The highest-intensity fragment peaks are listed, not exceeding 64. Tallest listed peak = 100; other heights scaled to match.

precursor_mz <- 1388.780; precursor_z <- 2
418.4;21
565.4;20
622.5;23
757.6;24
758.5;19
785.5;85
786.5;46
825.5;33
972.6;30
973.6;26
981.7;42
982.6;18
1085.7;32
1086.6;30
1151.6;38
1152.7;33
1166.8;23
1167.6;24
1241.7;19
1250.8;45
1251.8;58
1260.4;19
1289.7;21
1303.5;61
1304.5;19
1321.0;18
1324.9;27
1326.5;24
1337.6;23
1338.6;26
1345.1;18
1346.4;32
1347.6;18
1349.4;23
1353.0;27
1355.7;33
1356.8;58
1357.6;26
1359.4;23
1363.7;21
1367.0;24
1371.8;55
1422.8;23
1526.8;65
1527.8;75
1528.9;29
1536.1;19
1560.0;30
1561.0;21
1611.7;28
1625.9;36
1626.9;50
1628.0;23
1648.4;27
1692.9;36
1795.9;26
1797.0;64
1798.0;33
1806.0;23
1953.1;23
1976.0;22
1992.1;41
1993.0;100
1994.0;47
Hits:
1. [TMTpro]-IFGYPVGIVGNNGVLFSESAK[TMTpro] (confidence 0.99)
Backbone bonds with an ion: 12 of 20
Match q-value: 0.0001
From protein: Methylcrotonoyl-CoA carboxylase beta chain, mitochondrial (MCCC2, Q9HCC0)
Order taken from the database: P5-V6, G7-I8, G10-N11, G13-V14, S17-K21
Annotated peaks:
418.4;21 b1
565.4;20 b2
622.5;23 b3
757.6;24 a4
758.5;19 none
785.5;85 b4
786.5;46 b4 iso1
825.5;33 y5
972.6;30 y6
973.6;26 none
981.7;42 b6
982.6;18 b6 iso1
1085.7;32 y7
1086.6;30 none
1151.6;38 b8
1152.7;33 b8 iso1
1166.8;23 y8-H2O
1167.6;24 y8-NH3
1241.7;19 y9
1250.8;45 b9
1251.8;58 none
1260.4;19 none
1289.7;21 b10-H2O
1303.5;61 none
1304.5;19 none
1321.0;18 none
1324.9;27 none
1326.5;24 none
1337.6;23 none
1338.6;26 none
1345.1;18 none
1346.4;32 none
1347.6;18 none
1349.4;23 none
1353.0;27 none
1355.7;33 y10
1356.8;58 none
1357.6;26 none
1359.4;23 none
1363.7;21 none
1367.0;24 none
1371.8;55 none
1422.8;23 none
1526.8;65 y12
1527.8;75 y12 iso1
1528.9;29 none
1536.1;19 none
1560.0;30 none
1561.0;21 none
1611.7;28 none
1625.9;36 y13
1626.9;50 none
1628.0;23 none
1648.4;27 none
1692.9;36 none
1795.9;26 y15
1797.0;64 none
1798.0;33 none
1806.0;23 none
1953.1;23 none
1976.0;22 none
1992.1;41 y17
1993.0;100 none
1994.0;47 none

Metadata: The biological material was derived from Homo sapiens. Sample details: strain: HEK293T; material: cultured cells; extract: AHA-labelled newly synthesized proteins, streptavidin enrichment. Protease used: trypsin. Instrument: Orbitrap Fusion Lumos, CID. Low-resolution MS/MS; allow 0.5 m/z on fragment masses.